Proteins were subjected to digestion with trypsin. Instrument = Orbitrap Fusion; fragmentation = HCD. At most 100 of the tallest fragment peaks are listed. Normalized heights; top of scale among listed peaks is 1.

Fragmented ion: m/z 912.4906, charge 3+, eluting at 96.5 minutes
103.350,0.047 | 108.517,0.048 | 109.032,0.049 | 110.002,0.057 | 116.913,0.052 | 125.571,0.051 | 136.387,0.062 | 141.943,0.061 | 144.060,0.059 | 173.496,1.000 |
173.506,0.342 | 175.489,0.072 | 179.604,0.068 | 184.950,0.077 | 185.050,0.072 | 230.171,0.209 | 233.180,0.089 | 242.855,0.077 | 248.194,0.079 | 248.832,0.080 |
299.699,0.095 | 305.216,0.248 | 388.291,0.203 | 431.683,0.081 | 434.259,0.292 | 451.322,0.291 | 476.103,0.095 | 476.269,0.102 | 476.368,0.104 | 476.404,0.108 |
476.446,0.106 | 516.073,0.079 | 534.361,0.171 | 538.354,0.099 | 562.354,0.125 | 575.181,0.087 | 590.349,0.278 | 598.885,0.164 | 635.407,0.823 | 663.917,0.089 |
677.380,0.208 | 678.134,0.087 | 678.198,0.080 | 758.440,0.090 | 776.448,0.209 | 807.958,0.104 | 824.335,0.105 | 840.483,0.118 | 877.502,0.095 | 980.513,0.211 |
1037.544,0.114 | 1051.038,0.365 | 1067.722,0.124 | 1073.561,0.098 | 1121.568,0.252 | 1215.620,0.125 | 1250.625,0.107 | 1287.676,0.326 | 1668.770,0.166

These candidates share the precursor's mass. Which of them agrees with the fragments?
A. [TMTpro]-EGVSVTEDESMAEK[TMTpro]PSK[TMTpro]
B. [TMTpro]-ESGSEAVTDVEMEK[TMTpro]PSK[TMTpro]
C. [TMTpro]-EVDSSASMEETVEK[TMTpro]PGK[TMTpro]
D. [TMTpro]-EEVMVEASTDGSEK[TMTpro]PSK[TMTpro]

Answer: A
Number of matched b and y ions: 18 for A, 9 for B, 2 for C and 10 for D.

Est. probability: 99%
Fragment annotation: 305.216 (cleaved tag), 434.259 (b1), 451.322 (y1), 534.361 (y4(2+)), 538.354 (y2), 562.354 (a3), 590.349 (b3), 598.885 (y5(2+)), 635.407 (y3), 677.380 (b4), 758.440 (b5-18), 776.448 (b5), 807.958 (y9(2+)), 877.502 (b6), 980.513 (y12(2+)), 1051.038 (b14(2+)), 1067.722 (y4), 1073.561 (y14(2+)), 1121.568 (b8), 1250.625 (b9), 1668.770 (b13)